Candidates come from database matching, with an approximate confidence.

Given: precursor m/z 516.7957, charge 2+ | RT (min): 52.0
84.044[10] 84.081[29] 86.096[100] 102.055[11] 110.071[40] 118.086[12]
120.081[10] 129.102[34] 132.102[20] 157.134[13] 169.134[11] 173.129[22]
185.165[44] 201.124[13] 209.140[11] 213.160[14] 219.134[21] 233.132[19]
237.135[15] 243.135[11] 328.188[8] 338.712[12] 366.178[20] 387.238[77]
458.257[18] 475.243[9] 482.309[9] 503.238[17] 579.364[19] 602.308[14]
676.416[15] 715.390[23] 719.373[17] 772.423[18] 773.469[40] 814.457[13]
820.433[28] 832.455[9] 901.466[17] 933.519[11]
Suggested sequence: VLDLHHVTV - almost certain
Modifications: none
Molecular formula: C47H77N13O13
Monoisotopic mass: 1031.5764 Da
Precursor error: +0.5 ppm
Backbone bonds with an ion: 6 of 8
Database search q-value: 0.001
Organism: Homo sapiens
Neutral mass: 1031.577 Da
Residues the ladder does not order: L4-H6
Identified fragments: Imm-L/I = 86.10, Imm-H = 110.07, y1+ = 118.09, a2+ = 185.17, y2-H2O+ = 201.12, HV-CO internal = 209.14, b2+ = 213.16, y2+ = 219.13, HV internal = 237.14, b3+ = 328.19, DLH internal = 366.18, b8++ = 458.26, HHVT internal = 475.24, DLHH internal = 503.24, b6+ = 715.39, b7+ = 814.46, y7+ = 820.43, y8+ = 933.52

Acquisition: The origin of the sample is Homo sapiens. No digest: the peptides were measured without adding a protease. Fragment spectra were generated by HCD and measured on Orbitrap Fusion.